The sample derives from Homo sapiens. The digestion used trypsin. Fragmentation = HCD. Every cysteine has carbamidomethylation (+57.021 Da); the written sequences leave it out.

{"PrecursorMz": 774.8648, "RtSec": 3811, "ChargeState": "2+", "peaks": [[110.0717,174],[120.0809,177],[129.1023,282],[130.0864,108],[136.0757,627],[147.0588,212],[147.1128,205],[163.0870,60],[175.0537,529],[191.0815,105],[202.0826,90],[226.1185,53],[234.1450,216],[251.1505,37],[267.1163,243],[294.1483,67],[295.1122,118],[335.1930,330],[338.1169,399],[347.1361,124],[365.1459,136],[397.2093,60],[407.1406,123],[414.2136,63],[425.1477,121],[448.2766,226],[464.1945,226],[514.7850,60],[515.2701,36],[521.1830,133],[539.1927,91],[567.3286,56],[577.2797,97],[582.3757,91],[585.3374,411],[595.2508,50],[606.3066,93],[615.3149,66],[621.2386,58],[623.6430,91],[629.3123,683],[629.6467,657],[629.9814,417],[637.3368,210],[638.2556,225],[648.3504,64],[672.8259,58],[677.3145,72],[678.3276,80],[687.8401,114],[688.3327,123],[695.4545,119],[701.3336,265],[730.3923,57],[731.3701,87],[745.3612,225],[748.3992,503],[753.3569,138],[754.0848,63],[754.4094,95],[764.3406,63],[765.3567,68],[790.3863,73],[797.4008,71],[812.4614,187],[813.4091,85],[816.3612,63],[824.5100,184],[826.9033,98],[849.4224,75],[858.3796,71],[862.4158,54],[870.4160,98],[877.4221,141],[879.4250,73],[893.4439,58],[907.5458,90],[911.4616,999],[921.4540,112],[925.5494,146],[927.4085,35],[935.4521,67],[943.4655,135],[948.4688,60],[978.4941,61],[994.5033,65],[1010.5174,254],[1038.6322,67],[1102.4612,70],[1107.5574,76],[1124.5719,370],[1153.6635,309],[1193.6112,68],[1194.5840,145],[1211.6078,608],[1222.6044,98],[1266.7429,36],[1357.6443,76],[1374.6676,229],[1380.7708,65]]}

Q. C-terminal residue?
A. Residue: lysine (K).

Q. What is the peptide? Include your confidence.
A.
1. (carb)-MYSNVYYHITSK: 99%

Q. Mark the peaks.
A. immonium H (110.07), y1-H2O (129.10), y1-NH3 (130.09), immonium Y (136.08), a1 (147.06), y1 (147.11), b1 (175.05), internal SN (202.08), y2 (234.15), internal HI (251.15), y3 (335.19), b2 (338.12), internal YSN-H2O (347.14), internal YSN (365.15), b3-H2O (407.14), internal YHI (414.21), b3 (425.15), y4 (448.28), internal YYH (464.19), b4-H2O (521.18), b4 (539.19), y5-H2O (567.33), internal YYHI (577.28), y5 (585.34), y10(2+) (606.31), b5-NH3 (621.24), b5 (638.26), y11(2+) (687.84), y6-H2O (730.39), y6-NH3 (731.37), y6 (748.40), y7-H2O (893.44), y7 (911.46), y9-NH3 (1107.56), y9 (1124.57), y10-NH3 (1194.58), y10 (1211.61), y11-NH3 (1357.64), y11 (1374.67)